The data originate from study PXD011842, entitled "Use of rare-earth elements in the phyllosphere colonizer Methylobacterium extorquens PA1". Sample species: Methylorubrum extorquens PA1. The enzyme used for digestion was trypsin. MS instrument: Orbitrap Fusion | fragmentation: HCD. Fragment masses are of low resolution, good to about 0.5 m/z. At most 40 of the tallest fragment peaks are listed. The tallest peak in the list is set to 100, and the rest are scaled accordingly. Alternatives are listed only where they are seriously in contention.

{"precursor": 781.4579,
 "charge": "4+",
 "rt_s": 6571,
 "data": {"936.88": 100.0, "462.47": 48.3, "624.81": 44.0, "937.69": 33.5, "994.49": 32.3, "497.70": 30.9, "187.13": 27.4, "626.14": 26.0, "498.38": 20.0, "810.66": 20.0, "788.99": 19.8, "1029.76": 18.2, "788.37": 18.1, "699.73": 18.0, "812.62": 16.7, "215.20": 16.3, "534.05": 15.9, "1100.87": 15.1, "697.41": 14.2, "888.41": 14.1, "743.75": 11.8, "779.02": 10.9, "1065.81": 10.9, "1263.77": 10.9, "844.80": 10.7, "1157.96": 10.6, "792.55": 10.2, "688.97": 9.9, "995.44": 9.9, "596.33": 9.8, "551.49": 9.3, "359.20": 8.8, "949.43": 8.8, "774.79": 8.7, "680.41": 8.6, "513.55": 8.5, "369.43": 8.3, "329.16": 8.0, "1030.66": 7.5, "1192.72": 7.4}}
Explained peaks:
187.13 → a2
215.20 → b2
359.20 → y3
462.47 → b9^2+
513.55 → b5
596.33 → y11^2+
624.81 → y18^3+
680.41 → b7-NH3
697.41 → b7
699.73 → y7
788.37 → y15^2+
792.55 → b8-H2O
810.66 → b8 or b17^2+
812.62 → y8
844.80 → y16^2+
888.41 → y17^2+
936.88 → y18^2+
949.43 → y9
994.49 → y19^2+ or b10
1029.76 → y20^2+
1065.81 → b11
1100.87 → y22^2+
Best match: TLAQVIAIIAAADPSIAQIAQNHLGIVAAIR, probability 99%
Chemical formula: C140H240N40O40; Calculated monoisotopic mass: 3121.7976 Da; Precursor error: +1.6 ppm; Explained intensity: 65%; Backbone bonds with an ion: 14 of 30; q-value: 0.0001; Observed mass: 3121.802 Da